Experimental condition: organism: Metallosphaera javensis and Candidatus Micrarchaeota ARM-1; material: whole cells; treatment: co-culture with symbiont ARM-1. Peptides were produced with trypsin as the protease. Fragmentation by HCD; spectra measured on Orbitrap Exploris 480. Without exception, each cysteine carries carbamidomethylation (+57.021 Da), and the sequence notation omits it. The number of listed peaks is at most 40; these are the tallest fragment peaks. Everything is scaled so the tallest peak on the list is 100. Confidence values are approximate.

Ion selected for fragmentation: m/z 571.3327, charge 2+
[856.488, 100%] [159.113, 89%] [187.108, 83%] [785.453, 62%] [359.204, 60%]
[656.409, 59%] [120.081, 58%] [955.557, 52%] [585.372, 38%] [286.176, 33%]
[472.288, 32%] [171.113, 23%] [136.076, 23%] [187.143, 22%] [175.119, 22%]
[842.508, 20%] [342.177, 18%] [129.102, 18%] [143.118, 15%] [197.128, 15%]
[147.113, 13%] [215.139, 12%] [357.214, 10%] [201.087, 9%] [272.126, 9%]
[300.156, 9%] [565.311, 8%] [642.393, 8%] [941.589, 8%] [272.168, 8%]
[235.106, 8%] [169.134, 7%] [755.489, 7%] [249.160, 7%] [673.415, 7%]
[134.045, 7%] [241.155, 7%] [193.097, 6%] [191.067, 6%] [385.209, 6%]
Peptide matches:
- SVVAEALIPSR (confidence 99%)
Elemental formula: C50H88N14O16
Calculated mass: 1140.6503 Da
Precursor mass error: +0.5 ppm
Explained intensity: 73%
Neutral mass: 1140.651 Da
Peak labels:
175.119: y1
359.204: y3
472.288: y4
585.372: y5
656.409: y6
785.453: y7
856.488: y8
955.557: y9
187.108: b2
286.176: b3
357.214: b4
342.177: y3-17
159.113: a2
143.118: internal VA-28
171.113: internal VA
201.087: internal AE
272.126: internal AEA
300.156: internal VAE
385.209: internal AEAL